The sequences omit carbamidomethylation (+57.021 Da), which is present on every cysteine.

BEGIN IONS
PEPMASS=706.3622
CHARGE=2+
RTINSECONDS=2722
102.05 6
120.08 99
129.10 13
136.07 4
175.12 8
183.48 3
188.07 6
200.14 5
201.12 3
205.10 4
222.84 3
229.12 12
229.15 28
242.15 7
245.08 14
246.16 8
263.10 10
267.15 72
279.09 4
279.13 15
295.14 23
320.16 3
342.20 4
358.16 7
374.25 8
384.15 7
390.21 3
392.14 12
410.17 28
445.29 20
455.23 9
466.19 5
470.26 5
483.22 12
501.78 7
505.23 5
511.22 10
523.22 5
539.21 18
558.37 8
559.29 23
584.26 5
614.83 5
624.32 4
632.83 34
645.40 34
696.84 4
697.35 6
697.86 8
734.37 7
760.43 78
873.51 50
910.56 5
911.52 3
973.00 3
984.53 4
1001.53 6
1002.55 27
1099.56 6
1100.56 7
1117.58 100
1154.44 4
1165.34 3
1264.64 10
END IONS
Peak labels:
* 175.12 = y1 +R
* 246.16 = y2 +A
* 374.25 = y3 +K
* 445.29 = y4 +A
* 558.37 = y5 +I
* 645.40 = y6 +S
* 760.43 = y7 +D
* 873.51 = y8 +L
* 1002.55 = y9 +E
* 501.78 = y9²⁺
* 1117.58 = y10 +D
* 559.29 = y10²⁺
* 1264.64 = y11 +F
* 632.83 = y11²⁺
* 295.14 = b2 +FF
* 410.17 = b3 +D
* 539.21 = b4 +E
* 1100.56 = y10-NH3
* 624.32 = y11-NH3²⁺
* 267.15 = a2
* 511.22 = a4
* 697.35 = precursor-H2O²⁺
* 200.14 = internal AK
* 201.12 = internal SI
* 229.12 = internal LD
* 245.08 = internal DE
* 263.10 = internal FD
* 358.16 = internal DEL
* 392.14 = internal FDE
* 505.23 = internal FDEL
* 102.05 = Imm-E
* 120.08 = Imm-F
* 697.86 = precursor-H2O²⁺+i
Candidate: FFDELDSIAKAR
Reliability: almost certain
Not ruled out: none
Chemical formula: C64H98N16O20
Precursor mass error: -3.2 ppm
Explained intensity: 80%
Stretches of unproven order: none

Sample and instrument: This one is from Homo sapiens. Fragmentation type: HCD.